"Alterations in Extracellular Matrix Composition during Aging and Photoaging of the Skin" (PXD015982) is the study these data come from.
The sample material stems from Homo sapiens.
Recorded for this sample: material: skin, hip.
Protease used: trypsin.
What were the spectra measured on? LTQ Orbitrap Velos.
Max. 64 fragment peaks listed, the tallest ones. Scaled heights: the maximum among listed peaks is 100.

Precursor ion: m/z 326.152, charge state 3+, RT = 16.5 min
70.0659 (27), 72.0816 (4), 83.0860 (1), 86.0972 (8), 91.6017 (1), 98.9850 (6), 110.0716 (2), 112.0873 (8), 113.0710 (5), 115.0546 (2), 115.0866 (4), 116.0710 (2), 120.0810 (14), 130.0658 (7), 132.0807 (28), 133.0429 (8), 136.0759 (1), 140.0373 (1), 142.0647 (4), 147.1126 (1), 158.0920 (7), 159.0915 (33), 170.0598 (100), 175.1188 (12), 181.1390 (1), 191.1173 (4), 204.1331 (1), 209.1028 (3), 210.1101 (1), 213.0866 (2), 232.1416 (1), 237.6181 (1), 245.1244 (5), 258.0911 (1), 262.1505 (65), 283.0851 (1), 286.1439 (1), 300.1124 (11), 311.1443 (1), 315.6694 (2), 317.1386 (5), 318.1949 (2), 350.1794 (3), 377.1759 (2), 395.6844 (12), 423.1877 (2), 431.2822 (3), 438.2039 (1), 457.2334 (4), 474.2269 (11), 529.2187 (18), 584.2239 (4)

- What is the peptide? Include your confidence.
  WC(cam)RPDSR [99%]

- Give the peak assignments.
  P immonium (70.0659); R-NH3 immonium (112.0873); C(cam) immonium (133.0429); y1-NH3 (158.0920); W immonium (159.0915); y1 (175.1188); y4++ (237.6181); y2-NH3 (245.1244); y2 (262.1505); y5++ (315.6694); y3 (377.1759); y6++ (395.6844); y4 (474.2269); int(C(cam)RPD) (529.2187)

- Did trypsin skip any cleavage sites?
  No site was missed.

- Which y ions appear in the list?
  y1, y2, y3, y4, y5 and y6.

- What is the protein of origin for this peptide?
  Keratin-associated protein 1-5 (KRTAP1-5, Q9BYS1), residues 118 to 124.

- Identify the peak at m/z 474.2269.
  The identity of the m/z 474.2269 peak is y4: the last 4 residues (PDSR), charge 1+.